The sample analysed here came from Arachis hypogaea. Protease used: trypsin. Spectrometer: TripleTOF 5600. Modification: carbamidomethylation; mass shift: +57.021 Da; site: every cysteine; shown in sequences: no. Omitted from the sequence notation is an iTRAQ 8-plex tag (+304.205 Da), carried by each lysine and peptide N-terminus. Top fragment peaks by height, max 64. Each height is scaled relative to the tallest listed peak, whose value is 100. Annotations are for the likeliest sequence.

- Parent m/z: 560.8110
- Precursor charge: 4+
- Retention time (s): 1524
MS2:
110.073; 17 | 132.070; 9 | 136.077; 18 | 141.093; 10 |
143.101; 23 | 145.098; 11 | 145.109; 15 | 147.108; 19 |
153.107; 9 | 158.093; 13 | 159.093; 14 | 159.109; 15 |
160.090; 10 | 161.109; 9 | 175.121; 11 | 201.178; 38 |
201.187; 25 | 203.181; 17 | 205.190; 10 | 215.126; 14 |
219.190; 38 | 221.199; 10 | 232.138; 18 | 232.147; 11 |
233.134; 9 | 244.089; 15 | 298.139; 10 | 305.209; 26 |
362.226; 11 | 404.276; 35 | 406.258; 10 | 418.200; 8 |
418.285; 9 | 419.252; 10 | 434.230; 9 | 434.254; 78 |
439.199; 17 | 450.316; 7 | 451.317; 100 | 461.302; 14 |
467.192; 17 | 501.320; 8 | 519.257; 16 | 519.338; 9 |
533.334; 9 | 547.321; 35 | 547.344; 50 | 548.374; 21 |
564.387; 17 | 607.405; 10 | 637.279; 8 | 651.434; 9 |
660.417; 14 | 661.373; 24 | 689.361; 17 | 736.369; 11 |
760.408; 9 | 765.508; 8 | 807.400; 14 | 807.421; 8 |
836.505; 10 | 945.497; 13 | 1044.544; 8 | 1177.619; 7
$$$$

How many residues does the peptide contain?
Residues: 15.

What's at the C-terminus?
The residue is lysine (K).

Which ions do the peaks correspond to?
ion	m/z
y1 +K	451.317
y3 +SL	651.434
y5 +AN	836.505
b1 +E	434.254
b2 +I	547.344
b3 +N	661.373
b8	1177.619
b6-H2O	945.497
b7-H2O	1044.544
a1	406.258
a2	519.338
cleaved tag	305.209

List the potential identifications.
EINQSSVDQVANSLK - 0.99

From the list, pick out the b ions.
b1, b2, b3 and b8.

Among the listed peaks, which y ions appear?
y1, y3 and y5.

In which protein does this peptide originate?
Protein SIEVE ELEMENT OCCLUSION B (Ahy_B09g097957, A0A444XQB3), residues 133 to 147; it is shared, with other genes numbering 1.

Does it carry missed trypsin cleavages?
None were missed.